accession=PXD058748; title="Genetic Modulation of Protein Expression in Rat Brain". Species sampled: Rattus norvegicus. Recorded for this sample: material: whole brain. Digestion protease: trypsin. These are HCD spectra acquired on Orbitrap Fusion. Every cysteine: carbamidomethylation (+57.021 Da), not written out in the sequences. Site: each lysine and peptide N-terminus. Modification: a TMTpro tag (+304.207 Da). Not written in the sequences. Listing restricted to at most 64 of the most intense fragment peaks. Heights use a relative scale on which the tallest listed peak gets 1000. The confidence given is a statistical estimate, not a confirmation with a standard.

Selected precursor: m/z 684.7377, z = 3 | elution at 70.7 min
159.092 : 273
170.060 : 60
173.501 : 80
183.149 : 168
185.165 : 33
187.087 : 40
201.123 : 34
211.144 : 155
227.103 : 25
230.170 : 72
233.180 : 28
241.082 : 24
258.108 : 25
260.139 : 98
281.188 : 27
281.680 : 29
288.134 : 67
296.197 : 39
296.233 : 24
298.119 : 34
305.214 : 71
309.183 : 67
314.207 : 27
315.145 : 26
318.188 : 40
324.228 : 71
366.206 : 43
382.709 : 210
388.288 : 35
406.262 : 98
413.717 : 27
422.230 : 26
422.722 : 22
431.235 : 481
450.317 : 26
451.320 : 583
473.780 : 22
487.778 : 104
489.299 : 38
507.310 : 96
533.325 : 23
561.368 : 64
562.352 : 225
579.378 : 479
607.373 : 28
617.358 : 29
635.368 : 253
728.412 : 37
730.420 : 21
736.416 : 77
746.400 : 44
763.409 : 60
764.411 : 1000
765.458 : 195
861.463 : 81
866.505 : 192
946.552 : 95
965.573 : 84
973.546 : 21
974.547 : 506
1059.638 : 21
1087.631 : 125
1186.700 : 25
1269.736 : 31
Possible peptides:
1. TTQEPLIVTWQK - 99%
Molecular formula: C82[13C]14H156N18[15N]4O26; Theoretical neutral mass: 2051.1912 Da; Intensity explained: 76%; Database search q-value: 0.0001; Protein match: OX-2 membrane glycoprotein (Cd200, P04218)
Ion assignments:
159.092 : 273 = imm(W)
170.060 : 60 = ?
173.501 : 80 = ?
183.149 : 168 = PL-CO internal
185.165 : 33 = ?
187.087 : 40 = ?
201.123 : 34 = VT internal
211.144 : 155 = PL internal
227.103 : 25 = EP internal
230.170 : 72 = ?
233.180 : 28 = ?
241.082 : 24 = ?
258.108 : 25 = QE internal
260.139 : 98 = TW-CO internal
281.188 : 27 = ?
281.680 : 29 = y2-NH3++
288.134 : 67 = TW internal
296.197 : 39 = IVT-H2O internal
296.233 : 24 = ?
298.119 : 34 = ?
305.214 : 71 = whole tag
309.183 : 67 = ?
314.207 : 27 = IVT internal
315.145 : 26 = WQ internal
318.188 : 40 = ?
324.228 : 71 = PLI internal
366.206 : 43 = ?
382.709 : 210 = ?
388.288 : 35 = ?
406.262 : 98 = b1
413.717 : 27 = ?
422.230 : 26 = ?
422.722 : 22 = ?
431.235 : 481 = ?
450.317 : 26 = ?
451.320 : 583 = y1
473.780 : 22 = ?
487.778 : 104 = ?
489.299 : 38 = b2-H2O
507.310 : 96 = b2
533.325 : 23 = ?
561.368 : 64 = y2-H2O
562.352 : 225 = y2-NH3
579.378 : 479 = y2
607.373 : 28 = a3
617.358 : 29 = b3-H2O
635.368 : 253 = b3
728.412 : 37 = ?
730.420 : 21 = ?
736.416 : 77 = a4
746.400 : 44 = b4-H2O
763.409 : 60 = ?
764.411 : 1000 = b4
765.458 : 195 = y3
861.463 : 81 = b5
866.505 : 192 = y4
946.552 : 95 = a6
965.573 : 84 = y5
973.546 : 21 = ?
974.547 : 506 = b6
1059.638 : 21 = a7
1087.631 : 125 = b7
1186.700 : 25 = b8
1269.736 : 31 = b9-H2O